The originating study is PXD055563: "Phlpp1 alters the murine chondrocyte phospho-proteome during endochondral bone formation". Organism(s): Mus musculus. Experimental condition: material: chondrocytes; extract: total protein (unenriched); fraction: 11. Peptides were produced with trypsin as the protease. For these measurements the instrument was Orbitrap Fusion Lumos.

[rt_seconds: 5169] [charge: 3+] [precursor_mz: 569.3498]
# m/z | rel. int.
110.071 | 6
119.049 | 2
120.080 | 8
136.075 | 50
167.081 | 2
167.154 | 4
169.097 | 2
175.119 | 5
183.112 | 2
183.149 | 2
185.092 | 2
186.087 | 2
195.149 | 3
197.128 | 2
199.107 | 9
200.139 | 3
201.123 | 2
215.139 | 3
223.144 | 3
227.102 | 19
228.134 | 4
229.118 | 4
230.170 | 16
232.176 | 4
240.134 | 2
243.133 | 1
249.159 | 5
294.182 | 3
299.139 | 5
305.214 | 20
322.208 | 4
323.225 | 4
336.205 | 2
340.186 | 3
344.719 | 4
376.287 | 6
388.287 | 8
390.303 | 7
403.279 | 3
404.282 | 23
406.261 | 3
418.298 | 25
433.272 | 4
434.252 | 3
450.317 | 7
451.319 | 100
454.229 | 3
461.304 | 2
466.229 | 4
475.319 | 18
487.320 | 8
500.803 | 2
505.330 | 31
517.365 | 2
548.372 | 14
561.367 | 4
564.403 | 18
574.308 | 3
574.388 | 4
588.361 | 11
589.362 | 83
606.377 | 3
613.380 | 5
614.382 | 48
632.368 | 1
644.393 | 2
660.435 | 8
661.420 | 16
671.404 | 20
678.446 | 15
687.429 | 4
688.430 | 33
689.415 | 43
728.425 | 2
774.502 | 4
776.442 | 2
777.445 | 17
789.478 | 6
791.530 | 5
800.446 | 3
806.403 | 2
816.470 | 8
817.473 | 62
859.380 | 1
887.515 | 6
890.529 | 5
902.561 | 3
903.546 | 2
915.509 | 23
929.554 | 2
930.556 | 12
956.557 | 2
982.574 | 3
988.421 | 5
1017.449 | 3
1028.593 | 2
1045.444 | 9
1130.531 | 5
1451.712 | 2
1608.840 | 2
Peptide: (+304.21)-ISPSPELNLK(+304.21), probability 0.99
Theoretical neutral mass: 1705.0271 Da
Mass error: +0.3 ppm
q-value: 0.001
Observed mass: 1705.028 Da
Residues the ladder does not order: P3-S4, P5-E6
Interpreted peaks: 305.214 intact tag | 340.186 internal PEL | 390.303 a1 | 418.298 b1 | 451.319 y1 | 454.229 internal PELN | 487.320 b2-H2O | 500.803 y6-NH3(2+) | 505.330 b2 | 564.403 y2 | 574.388 a3 | 660.435 y3-H2O | 661.420 y3-NH3 | 671.404 b4-H2O | 678.446 y3 | 689.415 b4 | 774.502 y4-NH3 | 791.530 y4 | 887.515 a6 | 902.561 y5-H2O | 903.546 y5-NH3 | 915.509 b6 | 1028.593 b7
Probable co-eluting peptide: (+304.21)-VANVELYYK(+304.21), 3+, precursor 569.67. Ions: 475.319 b2 | 589.362 b3 | 614.382 y2 | 688.430 b4 | 777.445 y3 | 817.473 b5 | 890.529 y4 | 930.556 b6